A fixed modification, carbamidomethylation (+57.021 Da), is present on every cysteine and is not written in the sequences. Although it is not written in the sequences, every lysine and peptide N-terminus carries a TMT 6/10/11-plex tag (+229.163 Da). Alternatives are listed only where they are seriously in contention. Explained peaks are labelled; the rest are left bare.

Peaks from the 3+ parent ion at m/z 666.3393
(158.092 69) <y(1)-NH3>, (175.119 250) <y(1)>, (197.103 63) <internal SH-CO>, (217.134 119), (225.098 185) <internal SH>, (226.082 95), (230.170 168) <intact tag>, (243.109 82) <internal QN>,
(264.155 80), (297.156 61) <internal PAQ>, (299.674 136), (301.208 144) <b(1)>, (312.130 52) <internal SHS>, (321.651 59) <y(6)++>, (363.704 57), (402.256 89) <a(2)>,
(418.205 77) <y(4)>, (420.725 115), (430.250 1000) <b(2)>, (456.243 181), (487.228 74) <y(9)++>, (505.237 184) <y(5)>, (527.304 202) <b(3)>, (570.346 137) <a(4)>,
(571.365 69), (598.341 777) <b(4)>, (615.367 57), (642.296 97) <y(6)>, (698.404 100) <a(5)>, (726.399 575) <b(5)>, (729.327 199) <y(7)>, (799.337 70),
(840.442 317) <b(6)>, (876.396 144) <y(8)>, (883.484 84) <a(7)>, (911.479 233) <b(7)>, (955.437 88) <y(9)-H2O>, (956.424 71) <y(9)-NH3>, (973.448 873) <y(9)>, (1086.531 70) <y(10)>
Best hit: AEPAQNALPFSHSAGDR, probability 99%
PTMs: only the fixed ones; Elemental formula: C83[13C]4H134N25[15N]O28; Explained intensity: 87%; Backbone bonds with an ion: 14 of 16; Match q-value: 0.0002; Protein match: Homer protein homolog 1 (Homer1, Q9Z214); Residues: 164-180; Taxon: Rattus norvegicus; Observed mass: 1995.996 Da

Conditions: Derived from Rattus norvegicus. Experimental condition: material: whole brain. Proteins were digested with trypsin. Which instrument and fragmentation? Orbitrap Fusion and HCD.